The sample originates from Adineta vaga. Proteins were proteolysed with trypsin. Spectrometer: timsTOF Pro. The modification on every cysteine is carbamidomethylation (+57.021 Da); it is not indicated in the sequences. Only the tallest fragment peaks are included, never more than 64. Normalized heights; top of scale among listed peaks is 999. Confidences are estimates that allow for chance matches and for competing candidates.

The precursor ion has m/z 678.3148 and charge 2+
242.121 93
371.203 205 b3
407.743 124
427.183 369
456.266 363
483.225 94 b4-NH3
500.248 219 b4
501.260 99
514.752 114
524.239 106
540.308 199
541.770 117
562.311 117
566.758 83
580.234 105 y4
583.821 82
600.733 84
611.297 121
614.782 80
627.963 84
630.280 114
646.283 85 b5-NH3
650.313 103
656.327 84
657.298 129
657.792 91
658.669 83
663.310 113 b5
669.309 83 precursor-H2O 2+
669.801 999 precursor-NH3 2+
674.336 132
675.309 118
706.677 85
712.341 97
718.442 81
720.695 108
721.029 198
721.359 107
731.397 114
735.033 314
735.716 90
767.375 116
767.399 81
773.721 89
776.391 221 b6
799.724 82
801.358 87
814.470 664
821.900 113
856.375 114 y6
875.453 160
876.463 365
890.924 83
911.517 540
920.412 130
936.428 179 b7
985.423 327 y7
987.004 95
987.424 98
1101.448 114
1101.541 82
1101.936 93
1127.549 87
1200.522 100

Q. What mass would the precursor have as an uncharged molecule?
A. It comes to 1354.615 Da, via (m/z − 1.00728) × 2.

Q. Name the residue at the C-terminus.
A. That is arginine (R).

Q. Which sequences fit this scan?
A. RVDEYLCMNR
Assignment confidence: 0.99
Competing matches: none in contention